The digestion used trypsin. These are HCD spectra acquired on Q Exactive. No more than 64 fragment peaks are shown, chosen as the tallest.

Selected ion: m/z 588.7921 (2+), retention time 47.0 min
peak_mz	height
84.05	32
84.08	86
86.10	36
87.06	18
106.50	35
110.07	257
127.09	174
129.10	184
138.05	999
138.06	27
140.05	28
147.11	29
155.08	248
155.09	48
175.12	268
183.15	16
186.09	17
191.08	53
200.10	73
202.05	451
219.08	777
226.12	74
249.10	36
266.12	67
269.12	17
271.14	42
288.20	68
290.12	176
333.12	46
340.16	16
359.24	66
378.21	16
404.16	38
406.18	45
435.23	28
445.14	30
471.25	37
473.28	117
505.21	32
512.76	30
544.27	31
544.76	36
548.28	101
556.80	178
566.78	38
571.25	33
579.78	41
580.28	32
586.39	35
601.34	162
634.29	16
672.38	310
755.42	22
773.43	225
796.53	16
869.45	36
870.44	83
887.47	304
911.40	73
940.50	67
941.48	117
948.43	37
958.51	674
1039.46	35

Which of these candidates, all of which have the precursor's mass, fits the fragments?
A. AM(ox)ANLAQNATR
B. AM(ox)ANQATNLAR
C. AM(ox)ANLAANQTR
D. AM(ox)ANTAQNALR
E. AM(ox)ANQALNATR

Best fit: D

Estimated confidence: confident, 99%
Explained peaks: Imm-Q-NH3 at 84.05; Imm-L/I at 86.10; Imm-N at 87.06; b(2)-CH4SO at 155.08; y(1) at 175.12; AN internal at 186.09; a(2) at 191.08; AQ internal at 200.10; b(2) at 219.08; b(3)-CH4SO at 226.12; y(2) at 288.20; b(3) at 290.12; M(ox)AN internal at 333.12; b(4)-CH4SO at 340.16; y(3) at 359.24; y(7)-H2O(2+) at 378.21; b(4) at 404.16; y(8)-H2O(2+) at 435.23; y(9)-NH3(2+) at 471.25; y(4) at 473.28; b(5) at 505.21; y(10)-H2O(2+) at 544.27; y(10)-NH3(2+) at 544.76; precursor-CH4SO(2+) at 556.80; precursor-H2O(2+) at 579.78; precursor-NH3(2+) at 580.28; y(5) at 601.34; y(6) at 672.38; y(7)-H2O at 755.42; y(7) at 773.43; y(8)-H2O at 869.45; y(8)-NH3 at 870.44; y(8) at 887.47; y(9)-H2O at 940.50; y(9)-NH3 at 941.48; y(9) at 958.51